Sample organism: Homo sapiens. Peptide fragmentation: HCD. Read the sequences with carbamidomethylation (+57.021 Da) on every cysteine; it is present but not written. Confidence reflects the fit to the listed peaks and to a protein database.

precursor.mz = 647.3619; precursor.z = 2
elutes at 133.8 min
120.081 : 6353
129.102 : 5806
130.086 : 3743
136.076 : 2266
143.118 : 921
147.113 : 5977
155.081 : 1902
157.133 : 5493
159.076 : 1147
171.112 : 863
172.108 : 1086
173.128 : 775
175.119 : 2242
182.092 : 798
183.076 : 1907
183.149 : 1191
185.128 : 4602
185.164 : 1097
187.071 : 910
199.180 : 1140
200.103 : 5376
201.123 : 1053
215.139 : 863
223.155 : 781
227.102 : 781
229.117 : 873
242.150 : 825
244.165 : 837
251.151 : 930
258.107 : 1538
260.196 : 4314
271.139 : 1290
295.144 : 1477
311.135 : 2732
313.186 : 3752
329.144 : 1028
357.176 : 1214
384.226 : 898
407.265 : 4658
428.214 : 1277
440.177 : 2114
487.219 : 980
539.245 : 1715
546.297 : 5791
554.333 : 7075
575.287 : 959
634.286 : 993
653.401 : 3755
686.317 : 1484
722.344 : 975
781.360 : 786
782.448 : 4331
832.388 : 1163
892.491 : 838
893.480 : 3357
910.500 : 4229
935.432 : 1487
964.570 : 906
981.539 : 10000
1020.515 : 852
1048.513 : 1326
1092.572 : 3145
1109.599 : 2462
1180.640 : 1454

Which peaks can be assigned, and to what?
147.113 y1 +K, 260.196 y2 +L, 407.265 y3 +F, 554.333 y4 +F, 653.401 y5 +V, 782.448 y6 +E, 910.500 y7 +Q, 981.539 y8 +A, 1109.599 y9 +Q, 1180.640 y10 +A, 185.128 b2 +LA, 313.186 b3 +Q, 384.226 b4 +A, 129.102 y1-18, 130.086 y1-17, 892.491 y7-18, 893.480 y7-17, 1092.572 y9-17, 546.297 y9-18^2, 157.133 a2, 172.108 int. AQ-28, 200.103 int. AQ, 201.123 int. EV-28, 229.117 int. EV, 258.107 int. QE, 271.139 int. AQA, 295.144 int. FF, 311.135 int. AQE-18, 329.144 int. AQE, 357.176 int. QEV, 428.214 int. AQEV, 120.081 Imm-F

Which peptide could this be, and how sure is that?
LAQAQEVFFLK
ID confidence: 99%
Other possibilities: n/a